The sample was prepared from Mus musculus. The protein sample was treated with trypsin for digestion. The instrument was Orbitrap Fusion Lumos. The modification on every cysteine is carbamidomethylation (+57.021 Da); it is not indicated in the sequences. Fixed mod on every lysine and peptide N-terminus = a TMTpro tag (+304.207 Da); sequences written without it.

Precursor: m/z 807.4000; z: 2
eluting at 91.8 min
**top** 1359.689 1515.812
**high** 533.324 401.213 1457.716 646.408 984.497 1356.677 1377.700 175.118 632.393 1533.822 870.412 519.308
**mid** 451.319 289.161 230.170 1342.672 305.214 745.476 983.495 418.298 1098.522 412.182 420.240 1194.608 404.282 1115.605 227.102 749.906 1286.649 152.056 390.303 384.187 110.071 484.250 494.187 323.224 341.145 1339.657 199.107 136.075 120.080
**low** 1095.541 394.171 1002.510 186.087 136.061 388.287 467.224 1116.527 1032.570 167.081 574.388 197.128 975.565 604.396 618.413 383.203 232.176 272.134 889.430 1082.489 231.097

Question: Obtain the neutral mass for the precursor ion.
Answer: Multiplying (m/z − 1.00728) by 2 gives a neutral mass of 1612.785 Da.

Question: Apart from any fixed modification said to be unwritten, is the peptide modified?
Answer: Yes: phosphorylation on T8.

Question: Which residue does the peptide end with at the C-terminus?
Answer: Arginine, symbol R.

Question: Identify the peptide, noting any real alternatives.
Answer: LDIPTGMT(ph)PER (0.99)

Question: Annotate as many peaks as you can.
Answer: y1 at 175.118, tag ion at 305.214, y3-H2O at 383.203, y3-NH3 at 384.187, a1 at 390.303, y3 at 401.213, b1 at 418.298, y4-H3PO4 at 484.250, b2 at 533.324, a3 at 618.413, b3 at 646.408, y8-H3PO4 at 870.412, y9-H3PO4 at 983.495, b7 at 1032.570, y10-H3PO4 at 1098.522, b8-H3PO4 at 1115.605

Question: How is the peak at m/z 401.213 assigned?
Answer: The ion y3 gives the peak at m/z 401.213; it corresponds to the last 3 residues (PER), charge 1+.

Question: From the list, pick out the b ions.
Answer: b1, b2, b3 and b7.